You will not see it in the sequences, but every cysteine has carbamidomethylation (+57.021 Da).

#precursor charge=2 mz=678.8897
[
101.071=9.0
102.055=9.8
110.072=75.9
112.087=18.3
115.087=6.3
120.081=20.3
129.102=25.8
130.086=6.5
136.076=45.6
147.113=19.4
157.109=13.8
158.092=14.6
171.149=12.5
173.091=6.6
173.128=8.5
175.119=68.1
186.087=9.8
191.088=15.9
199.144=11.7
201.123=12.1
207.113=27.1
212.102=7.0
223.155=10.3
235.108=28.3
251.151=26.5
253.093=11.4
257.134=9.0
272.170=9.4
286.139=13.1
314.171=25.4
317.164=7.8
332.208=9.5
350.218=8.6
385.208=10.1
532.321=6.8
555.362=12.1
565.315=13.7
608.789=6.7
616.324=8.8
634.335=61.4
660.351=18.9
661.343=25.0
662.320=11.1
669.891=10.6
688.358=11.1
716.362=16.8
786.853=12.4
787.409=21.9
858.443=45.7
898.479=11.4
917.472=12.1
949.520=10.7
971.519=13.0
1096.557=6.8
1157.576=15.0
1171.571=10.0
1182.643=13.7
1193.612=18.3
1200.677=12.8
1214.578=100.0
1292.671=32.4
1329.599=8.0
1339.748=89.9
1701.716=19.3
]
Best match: RAVISLGSNLGNR (0.90)
Chemical formula: C56H101N21O18 | Monoisotopic mass: 1355.7633 Da | Precursor error: +1.1 ppm | Backbone bonds with an ion: 5 of 12 | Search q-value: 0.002 | From protein: 2-amino-4-hydroxy-6-hydroxymethyldihydropteridine diphosphokinase (folK, A0ABY3Z321) | Residues: 31-43 | Protein's organism: Streptomyces rimosus
Peak annotations: 175.119 y1+ | 660.351 y6+ | 917.472 y9+ | 565.315 y11++ | 1200.677 y12+ | 1182.643 b12+ | 157.109 y1-H2O+ | 158.092 y1-NH3+ | 669.891 precursor-H2O++ | 112.087 R-NH3 immonium

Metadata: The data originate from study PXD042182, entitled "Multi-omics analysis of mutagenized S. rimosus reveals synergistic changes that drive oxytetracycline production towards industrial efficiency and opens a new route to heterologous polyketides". The sample was prepared from Streptomyces rimosus subsp. rimosus. The sample: material: cells. Digestion: trypsin. Measured on Q Exactive HF. The peak lists were processed by MaxQuant, which moves fragments of known charge to their 1+ m/z.